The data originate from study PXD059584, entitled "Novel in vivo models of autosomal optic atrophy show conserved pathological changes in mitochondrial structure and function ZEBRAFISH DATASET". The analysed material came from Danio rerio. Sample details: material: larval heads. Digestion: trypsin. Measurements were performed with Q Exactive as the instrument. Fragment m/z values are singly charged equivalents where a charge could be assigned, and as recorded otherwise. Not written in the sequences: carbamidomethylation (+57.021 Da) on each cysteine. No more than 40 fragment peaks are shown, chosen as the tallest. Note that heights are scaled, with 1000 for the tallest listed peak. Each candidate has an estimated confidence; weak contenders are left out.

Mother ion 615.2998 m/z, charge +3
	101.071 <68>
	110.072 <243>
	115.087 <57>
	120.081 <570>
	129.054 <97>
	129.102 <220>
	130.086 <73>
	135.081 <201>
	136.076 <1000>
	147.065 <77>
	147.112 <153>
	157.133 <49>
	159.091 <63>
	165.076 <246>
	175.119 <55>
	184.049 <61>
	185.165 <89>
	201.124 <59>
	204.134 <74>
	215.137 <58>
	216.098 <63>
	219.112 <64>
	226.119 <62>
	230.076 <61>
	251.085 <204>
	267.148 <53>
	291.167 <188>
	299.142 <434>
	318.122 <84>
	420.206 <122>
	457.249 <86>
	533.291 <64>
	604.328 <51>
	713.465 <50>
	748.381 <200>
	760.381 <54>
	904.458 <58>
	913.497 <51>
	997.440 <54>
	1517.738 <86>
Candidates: {"YYLDHFTGVGSALESGK": "99%"}
Mods: none | Molecular formula: C84H122N20O27 | Bonds covered: 10 of 16 | Species: Danio rerio | Observed mass: 1842.878 Da | Order not fixed by the main ion series: L3-T7, G10-S11
Explained peaks: 110.072 imm H | 120.081 imm F | 129.102 y1-H2O | 130.086 y1-NH3 | 136.076 imm Y | 147.112 y1 | 204.134 y2 | 216.098 internal GSA | 267.148 y5(2+) | 291.167 y3 | 299.142 a2 | 420.206 y4 | 533.291 y5 | 604.328 y6 | 748.381 y8 | 904.458 y10 | 997.440 b8 | 1517.738 y15